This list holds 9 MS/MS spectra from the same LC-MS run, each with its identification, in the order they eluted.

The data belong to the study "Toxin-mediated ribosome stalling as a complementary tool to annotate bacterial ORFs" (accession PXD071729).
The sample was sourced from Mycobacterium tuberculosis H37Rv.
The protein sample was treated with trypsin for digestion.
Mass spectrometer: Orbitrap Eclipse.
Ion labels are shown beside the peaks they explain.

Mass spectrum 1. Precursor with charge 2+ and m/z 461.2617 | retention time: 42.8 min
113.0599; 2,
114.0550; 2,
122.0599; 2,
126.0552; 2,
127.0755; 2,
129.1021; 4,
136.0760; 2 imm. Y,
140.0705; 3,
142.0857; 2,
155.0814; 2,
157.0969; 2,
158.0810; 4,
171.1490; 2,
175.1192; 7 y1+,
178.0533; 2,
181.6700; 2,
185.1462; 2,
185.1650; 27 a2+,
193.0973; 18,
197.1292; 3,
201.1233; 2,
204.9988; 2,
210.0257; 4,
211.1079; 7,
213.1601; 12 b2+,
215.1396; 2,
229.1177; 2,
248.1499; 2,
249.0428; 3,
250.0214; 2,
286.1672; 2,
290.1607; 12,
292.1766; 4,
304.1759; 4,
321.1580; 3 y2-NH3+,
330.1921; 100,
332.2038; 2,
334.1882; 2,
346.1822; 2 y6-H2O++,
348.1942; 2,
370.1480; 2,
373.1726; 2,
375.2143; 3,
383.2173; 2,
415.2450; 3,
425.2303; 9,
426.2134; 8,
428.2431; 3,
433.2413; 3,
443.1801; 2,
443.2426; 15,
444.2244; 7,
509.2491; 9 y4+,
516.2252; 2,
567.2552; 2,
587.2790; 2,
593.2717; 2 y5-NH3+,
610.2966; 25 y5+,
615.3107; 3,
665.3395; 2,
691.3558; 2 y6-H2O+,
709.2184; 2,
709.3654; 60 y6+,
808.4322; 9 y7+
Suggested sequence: IVVTGNYR, probability 0.99
Modified residues: none; Molecular formula: C41H68N12O12; Calculated mass: 920.5080 Da; Intensity explained: 36%; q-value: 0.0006; Protein's organism: Mycobacterium tuberculosis

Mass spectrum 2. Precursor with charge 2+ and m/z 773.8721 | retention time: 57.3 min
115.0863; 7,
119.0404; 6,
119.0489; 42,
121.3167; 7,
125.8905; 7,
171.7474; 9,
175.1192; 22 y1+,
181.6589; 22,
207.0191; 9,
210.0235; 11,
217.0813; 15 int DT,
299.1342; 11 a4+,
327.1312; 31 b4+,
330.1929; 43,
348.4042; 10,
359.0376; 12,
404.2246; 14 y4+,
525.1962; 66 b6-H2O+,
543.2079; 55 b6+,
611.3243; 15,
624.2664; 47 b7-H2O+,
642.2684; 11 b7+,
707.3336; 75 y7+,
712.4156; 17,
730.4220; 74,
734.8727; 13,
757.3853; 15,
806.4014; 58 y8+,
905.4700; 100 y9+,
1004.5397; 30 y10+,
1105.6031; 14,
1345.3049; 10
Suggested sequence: [Gln->pyro-Glu]-QSGADTVVVSSETAGR, probability 0.99
Modified residues: cyclisation to pyroglutamate on the N-terminus; Molecular formula: C62H103N19O27; Calculated mass: 1545.7271 Da; Intensity explained: 61%; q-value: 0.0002; Protein's organism: Mycobacterium tuberculosis

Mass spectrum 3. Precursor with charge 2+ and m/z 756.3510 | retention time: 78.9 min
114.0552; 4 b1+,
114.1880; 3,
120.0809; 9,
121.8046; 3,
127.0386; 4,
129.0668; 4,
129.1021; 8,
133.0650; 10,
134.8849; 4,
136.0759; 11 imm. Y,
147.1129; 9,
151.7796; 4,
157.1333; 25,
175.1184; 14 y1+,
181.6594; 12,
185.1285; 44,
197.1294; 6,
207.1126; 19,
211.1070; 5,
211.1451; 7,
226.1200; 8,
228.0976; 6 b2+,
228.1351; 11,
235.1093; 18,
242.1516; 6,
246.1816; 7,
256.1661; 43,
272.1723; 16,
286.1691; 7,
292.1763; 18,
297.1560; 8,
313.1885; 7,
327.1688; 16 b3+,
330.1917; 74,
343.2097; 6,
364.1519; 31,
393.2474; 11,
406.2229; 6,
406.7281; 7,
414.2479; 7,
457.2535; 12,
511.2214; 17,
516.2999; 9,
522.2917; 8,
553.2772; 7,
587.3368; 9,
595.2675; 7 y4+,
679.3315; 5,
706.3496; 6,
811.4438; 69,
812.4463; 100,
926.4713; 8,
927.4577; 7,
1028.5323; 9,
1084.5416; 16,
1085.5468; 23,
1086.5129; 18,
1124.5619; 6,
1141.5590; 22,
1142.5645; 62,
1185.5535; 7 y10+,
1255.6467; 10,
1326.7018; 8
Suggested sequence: [Acetyl]-ANVVAEGAYPYC[Carbamidomethyl]R, probability 0.90
Modified residues: acetylation on the N-terminus and carbamidomethylation on C12; Molecular formula: C66H98N18O21S; Calculated mass: 1510.6875 Da; Intensity explained: 7%; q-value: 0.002; Protein's organism: Mycobacterium tuberculosis
Another precursor seems to contribute: LAALGGTDPQATAAPR (2+), giving b2+ 185.1285, b3+ 256.1661, y2+ 272.1723, y3+ 343.2097, y4+ 414.2479, y8+ 811.4438, y9+ 926.4713, y11+ 1084.5416, y12+ 1141.5590

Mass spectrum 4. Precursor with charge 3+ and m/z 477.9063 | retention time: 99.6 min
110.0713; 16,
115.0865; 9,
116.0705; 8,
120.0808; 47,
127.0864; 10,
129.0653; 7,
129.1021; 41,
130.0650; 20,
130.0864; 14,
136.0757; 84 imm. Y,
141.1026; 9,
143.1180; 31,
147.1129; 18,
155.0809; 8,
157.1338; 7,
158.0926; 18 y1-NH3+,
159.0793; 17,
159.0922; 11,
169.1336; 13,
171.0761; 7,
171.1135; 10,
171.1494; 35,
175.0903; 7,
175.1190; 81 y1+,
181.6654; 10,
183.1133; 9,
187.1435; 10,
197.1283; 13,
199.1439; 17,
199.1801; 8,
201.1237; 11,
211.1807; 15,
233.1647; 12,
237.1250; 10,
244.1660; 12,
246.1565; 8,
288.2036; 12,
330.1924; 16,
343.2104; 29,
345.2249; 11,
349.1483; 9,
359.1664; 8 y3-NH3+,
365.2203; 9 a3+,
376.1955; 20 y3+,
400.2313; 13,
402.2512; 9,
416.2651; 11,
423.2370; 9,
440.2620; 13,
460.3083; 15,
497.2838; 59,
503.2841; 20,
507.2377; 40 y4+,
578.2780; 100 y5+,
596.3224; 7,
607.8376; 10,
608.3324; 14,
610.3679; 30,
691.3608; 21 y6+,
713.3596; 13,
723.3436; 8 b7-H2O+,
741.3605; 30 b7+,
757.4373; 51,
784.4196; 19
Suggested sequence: KTYGGAYIAMNSR, probability 0.90
Modified residues: none; Molecular formula: C62H98N18O19S; Calculated mass: 1430.6976 Da; Intensity explained: 33%; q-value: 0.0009; Protein's organism: Mycobacterium tuberculosis

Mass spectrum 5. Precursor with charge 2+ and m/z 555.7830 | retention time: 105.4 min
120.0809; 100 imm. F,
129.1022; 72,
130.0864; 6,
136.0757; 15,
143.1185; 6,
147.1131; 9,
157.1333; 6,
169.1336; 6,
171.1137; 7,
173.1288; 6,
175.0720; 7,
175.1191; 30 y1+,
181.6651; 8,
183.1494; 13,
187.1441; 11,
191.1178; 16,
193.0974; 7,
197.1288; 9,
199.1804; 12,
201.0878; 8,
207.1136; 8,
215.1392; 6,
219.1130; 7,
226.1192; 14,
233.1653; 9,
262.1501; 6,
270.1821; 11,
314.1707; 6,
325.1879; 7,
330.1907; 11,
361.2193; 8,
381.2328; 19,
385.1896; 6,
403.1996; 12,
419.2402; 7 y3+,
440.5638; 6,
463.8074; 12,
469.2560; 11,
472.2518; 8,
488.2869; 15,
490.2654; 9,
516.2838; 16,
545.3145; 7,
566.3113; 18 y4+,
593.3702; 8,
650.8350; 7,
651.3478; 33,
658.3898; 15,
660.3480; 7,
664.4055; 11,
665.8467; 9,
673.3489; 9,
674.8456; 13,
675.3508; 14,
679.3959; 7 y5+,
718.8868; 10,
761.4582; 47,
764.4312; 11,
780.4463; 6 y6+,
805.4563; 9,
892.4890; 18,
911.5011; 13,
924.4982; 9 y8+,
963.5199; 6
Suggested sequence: ADGSTIFPFR, probability 0.99
Modified residues: none; Molecular formula: C51H75N13O15; Calculated mass: 1109.5506 Da; Intensity explained: 21%; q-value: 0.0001; Protein's organism: Mycobacterium tuberculosis

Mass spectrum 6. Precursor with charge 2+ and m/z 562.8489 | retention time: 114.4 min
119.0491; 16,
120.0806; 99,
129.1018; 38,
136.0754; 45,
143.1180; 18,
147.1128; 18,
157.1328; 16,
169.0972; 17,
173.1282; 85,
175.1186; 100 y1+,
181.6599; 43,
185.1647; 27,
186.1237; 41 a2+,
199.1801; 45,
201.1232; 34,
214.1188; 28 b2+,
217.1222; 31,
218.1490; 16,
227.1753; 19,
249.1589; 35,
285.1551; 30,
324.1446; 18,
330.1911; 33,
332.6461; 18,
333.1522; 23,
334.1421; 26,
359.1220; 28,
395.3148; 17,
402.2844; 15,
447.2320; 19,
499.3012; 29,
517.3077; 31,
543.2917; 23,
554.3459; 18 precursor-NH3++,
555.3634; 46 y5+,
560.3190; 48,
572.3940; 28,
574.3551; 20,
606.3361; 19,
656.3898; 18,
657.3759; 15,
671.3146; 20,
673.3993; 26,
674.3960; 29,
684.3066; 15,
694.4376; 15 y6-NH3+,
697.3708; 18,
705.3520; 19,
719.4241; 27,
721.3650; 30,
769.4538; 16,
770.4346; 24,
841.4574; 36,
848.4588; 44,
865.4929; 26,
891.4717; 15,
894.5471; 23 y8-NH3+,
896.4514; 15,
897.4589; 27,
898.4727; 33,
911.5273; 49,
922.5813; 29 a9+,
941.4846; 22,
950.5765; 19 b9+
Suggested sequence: VNSIRPGLIR, probability 0.90
Modified residues: none; Molecular formula: C49H89N17O13; Calculated mass: 1123.6826 Da; Intensity explained: 17%; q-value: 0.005; Protein's organism: Mycobacterium tuberculosis

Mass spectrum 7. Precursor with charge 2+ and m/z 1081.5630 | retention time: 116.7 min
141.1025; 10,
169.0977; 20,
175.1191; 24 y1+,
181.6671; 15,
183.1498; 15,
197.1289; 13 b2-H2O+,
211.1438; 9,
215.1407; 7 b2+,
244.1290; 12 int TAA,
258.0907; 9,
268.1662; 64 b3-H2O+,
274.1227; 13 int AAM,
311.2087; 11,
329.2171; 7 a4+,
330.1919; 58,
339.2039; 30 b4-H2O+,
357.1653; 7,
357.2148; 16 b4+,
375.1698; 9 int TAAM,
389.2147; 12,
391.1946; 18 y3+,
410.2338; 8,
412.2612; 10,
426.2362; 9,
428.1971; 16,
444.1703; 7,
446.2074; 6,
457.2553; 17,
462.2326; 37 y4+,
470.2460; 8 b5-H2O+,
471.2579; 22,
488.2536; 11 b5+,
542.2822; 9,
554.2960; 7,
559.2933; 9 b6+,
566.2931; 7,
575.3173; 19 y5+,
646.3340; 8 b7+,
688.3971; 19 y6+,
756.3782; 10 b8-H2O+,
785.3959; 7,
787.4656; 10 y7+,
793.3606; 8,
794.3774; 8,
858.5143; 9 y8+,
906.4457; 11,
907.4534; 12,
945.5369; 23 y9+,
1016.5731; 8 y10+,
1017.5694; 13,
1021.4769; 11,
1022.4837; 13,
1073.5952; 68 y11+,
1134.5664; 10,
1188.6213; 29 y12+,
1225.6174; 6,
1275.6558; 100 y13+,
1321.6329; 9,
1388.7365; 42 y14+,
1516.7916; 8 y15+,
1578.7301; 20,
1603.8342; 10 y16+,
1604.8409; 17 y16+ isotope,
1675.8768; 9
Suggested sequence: LTAAMASQISDGASAVLLASER, probability 0.99
Modified residues: none; Molecular formula: C90H156N26O33S; Calculated mass: 2161.1049 Da; Intensity explained: 61%; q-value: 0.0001; Protein's organism: Mycobacterium tuberculosis

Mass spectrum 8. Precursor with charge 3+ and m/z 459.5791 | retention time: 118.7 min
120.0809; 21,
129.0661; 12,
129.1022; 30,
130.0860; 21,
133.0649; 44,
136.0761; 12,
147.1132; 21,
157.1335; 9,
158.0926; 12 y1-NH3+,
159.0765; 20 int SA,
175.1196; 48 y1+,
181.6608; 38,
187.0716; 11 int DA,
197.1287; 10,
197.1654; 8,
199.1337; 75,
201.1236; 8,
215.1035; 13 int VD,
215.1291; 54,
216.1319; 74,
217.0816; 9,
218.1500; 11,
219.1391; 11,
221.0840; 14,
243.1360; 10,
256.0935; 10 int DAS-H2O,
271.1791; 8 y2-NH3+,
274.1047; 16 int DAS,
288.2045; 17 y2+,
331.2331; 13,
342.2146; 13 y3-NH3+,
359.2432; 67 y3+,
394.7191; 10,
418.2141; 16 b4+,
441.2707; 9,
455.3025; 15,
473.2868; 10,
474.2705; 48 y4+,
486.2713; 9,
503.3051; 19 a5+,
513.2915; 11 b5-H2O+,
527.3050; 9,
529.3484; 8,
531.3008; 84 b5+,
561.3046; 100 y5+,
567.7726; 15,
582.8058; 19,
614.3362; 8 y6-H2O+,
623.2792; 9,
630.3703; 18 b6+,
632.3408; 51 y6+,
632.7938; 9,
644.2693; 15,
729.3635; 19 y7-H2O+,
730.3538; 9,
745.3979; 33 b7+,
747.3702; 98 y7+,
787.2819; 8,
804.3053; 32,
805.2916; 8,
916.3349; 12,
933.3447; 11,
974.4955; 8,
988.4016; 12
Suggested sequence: KMSALVDASDALR, probability 0.99
Modified residues: none; Molecular formula: C57H101N17O20S; Calculated mass: 1375.7129 Da; Intensity explained: 50%; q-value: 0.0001; Protein's organism: Mycobacterium tuberculosis

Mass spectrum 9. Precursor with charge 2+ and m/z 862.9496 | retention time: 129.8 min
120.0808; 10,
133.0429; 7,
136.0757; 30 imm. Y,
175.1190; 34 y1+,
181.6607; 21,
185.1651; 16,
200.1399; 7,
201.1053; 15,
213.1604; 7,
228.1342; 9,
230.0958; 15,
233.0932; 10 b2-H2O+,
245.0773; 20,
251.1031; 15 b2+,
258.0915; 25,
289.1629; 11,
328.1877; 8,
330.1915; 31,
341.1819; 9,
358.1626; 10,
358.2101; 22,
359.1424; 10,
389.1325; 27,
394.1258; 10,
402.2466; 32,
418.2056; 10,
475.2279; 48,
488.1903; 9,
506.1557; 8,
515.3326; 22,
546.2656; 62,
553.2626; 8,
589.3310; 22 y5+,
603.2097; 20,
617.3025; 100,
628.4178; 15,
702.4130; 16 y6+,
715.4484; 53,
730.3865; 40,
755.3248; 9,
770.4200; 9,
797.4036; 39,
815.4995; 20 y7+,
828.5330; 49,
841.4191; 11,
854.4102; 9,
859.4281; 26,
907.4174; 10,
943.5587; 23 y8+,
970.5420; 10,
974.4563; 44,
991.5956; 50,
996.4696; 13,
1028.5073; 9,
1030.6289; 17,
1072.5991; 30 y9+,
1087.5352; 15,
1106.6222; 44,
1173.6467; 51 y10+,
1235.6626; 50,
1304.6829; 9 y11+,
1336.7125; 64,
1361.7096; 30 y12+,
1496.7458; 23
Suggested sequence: YSLGMTEQLITEAIR, probability 0.99
Modified residues: none; Molecular formula: C75H125N19O25S; Calculated mass: 1723.8815 Da; Intensity explained: 19%; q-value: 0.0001; Protein's organism: Mycobacterium tuberculosis
Another precursor seems to contribute: MPC[Carbamidomethyl]TEDYLSLILNR (2+), giving y2+ 289.1629, b3+ 389.1325, y3+ 402.2466, y4+ 515.3326, y5+ 628.4178, y6+ 715.4484, y7+ 828.5330, y8+ 991.5956, y9+ 1106.6222, y10+ 1235.6626, y11+ 1336.7125, y12+ 1496.7458